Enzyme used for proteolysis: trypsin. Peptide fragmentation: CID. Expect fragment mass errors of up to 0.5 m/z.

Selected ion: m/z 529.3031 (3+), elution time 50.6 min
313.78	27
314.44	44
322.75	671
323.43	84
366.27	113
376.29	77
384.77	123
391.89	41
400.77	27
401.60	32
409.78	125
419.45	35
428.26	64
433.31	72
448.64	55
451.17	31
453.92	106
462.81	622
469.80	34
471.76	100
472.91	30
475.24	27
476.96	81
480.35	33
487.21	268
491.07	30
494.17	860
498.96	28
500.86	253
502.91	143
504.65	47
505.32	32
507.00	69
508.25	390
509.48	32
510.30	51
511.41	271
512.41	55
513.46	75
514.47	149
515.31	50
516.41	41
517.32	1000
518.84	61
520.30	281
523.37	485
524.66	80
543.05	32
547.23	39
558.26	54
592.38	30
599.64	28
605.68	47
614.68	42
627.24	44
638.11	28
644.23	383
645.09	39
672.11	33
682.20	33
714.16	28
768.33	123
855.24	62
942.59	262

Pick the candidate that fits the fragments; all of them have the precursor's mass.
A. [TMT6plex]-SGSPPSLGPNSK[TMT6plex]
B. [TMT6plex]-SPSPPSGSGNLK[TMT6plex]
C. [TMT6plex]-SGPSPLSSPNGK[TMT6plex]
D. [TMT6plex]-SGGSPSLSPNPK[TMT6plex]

C

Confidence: 99%
Peaks accounted for:
- 322.75: y4++
- 366.27: y5++
- 376.29: y1
- 384.77: b6++
- 409.78: y6++
- 433.31: y2
- 462.81: b8-H2O++
- 471.76: b8++
- 511.41: b9-H2O++
- 520.30: b9++
- 523.37: prec-H2O+++
- 547.23: y3
- 644.23: y4
- 645.09: y4 isotope
- 768.33: b6
- 942.59: b8